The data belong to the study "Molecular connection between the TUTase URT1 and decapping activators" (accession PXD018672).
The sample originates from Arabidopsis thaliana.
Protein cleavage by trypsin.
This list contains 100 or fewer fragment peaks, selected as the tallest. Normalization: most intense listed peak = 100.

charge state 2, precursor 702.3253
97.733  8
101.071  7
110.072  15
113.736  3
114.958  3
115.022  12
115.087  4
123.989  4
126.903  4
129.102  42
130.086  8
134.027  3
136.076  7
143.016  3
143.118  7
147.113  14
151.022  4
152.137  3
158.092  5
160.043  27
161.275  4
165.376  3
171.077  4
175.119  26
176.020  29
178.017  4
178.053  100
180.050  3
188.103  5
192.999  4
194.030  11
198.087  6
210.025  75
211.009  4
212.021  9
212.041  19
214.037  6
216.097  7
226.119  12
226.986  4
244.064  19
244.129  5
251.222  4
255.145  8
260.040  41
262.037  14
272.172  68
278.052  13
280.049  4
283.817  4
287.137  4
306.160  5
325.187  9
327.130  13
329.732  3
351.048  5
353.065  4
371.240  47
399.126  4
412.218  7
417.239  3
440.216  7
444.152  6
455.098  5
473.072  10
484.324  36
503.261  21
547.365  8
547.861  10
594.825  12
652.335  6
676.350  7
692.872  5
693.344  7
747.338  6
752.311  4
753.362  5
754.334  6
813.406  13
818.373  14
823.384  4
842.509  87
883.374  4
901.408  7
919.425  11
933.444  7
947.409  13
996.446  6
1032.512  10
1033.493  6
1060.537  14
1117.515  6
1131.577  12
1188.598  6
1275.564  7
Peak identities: y1 +K 147.113, y4 +PQM 503.261, y6 +DE 747.338, y7 +A 818.373, y8 +E 947.409, y10 +GL 1117.515, y12 +SA 1275.564, b2 +QS 216.097, b3 +A 287.137, y1-H2O 129.102, y1-NH3 130.086, b2-H2O 198.087, b4-NH3 327.130, b5-NH3 440.216, b8-H2O 754.334, b9-H2O 883.374, a1 101.071, a2 188.103
Rank 1: QSAGLEADEPQMK
Match confidence: 90%
Calculated monoisotopic mass: 1402.6398 Da
Precursor mass error: -2.7 ppm
Cleavages seen: 8 of 12
Order not shown by the fragments: G4-L5, D8-E9, P10-M12